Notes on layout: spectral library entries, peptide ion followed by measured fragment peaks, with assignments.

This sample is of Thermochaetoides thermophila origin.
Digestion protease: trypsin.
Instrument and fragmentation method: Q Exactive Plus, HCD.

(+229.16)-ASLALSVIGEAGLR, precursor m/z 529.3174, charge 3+
- 159.09|4
- 159.11|5
- 173.47|7
- 175.12|9 <y1>
- 183.11|5
- 183.15|6
- 202.08|5
- 211.14|4
- 230.17|4 <intact tag>
- 254.15|4
- 293.71|13
- 328.15|4
- 328.20|3 <y3-NH3>
- 345.22|7 <y3>
- 376.27|20
- 377.74|12
- 386.74|5
- 388.24|4 <b2>
- 413.27|4 <internal LSVI>
- 416.26|17 <y4>
- 489.36|14
- 501.32|22 <b3>
- 545.30|12 <y5>
- 571.36|4
- 572.36|64 <b4>
- 586.41|37
- 602.32|100 <y6>
- 641.38|4
- 670.43|5
- 672.41|5
- 680.38|4
- 685.44|25 <b5>
- 715.41|67 <y7>
- 754.46|59 <b6-H2O>
- 772.48|39 <b6>
- 785.50|3
- 814.48|11 <y8>
- 853.53|16 <b7-H2O>
- 871.55|12 <b7>
- 901.51|15 <y9>
Reliability: near certain, 99%

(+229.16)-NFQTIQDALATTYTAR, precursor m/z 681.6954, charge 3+
- 175.12|11 <y1>
- 230.17|7 <intact tag>
- 244.09|32 <internal QD>
- 276.17|13
- 315.13|11 <internal QDA>
- 344.21|7 <b1>
- 351.69|24
- 357.18|8 <internal IQD>
- 360.70|11
- 394.24|8
- 408.23|13
- 416.27|15
- 491.28|14 <b2>
- 508.31|9
- 510.27|15 <y4>
- 529.78|8
- 538.78|11
- 611.31|23 <y5>
- 619.34|50 <b3>
- 648.87|14
- 676.36|8
- 692.39|9 <a4>
- 702.38|41 <b4-H2O>
- 712.36|67 <y6>
- 720.39|100 <b4>
- 741.44|9
- 765.39|11 <y7-H2O>
- 783.40|96 <y7>
- 815.46|9 <b5-H2O>
- 817.41|8
- 817.91|14
- 833.47|67 <b5>
- 896.48|43 <y8>
- 961.53|8 <b6>
- 967.52|22 <y9>
- 1076.56|18 <b7>
- 1082.55|31 <y10>
- 1147.59|20 <b8>
- 1193.58|7 <y11-NH3>
- 1210.60|25 <y11>
Reliability: near certain, 99%

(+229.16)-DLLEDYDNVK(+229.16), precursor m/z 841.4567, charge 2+
- 110.07|18
- 120.08|16
- 136.08|14 <imm(Y)>
- 159.09|12
- 173.47|62
- 175.12|16
- 230.17|100 <intact tag>
- 248.18|49
- 345.20|56 <b1>
- 376.27|79 <y1>
- 430.28|19 <a2>
- 458.28|47 <b2>
- 475.34|17 <y2>
- 571.36|36 <b3>
- 589.39|62 <y3>
- 600.35|14
- 604.88|15
- 700.41|34 <b4>
- 704.41|14 <y4>
- 726.38|14
- 796.92|10
- 808.08|20
- 808.41|25
- 808.75|15
- 815.43|88 <b5>
- 832.45|27 <parent-H2O²⁺>
- 867.48|59 <y5>
- 982.50|26 <y6>
- 997.51|14
- 998.50|12
- 1093.52|65 <b7>
- 1111.55|26 <y7>
- 1146.63|12
- 1184.14|17
- 1207.56|29 <b8>
- 1224.63|24 <y8>
- 1306.63|18 <b9>
- 1337.72|20 <y9>
- 1524.78|35
- 1525.78|41
Reliability: near certain, 99%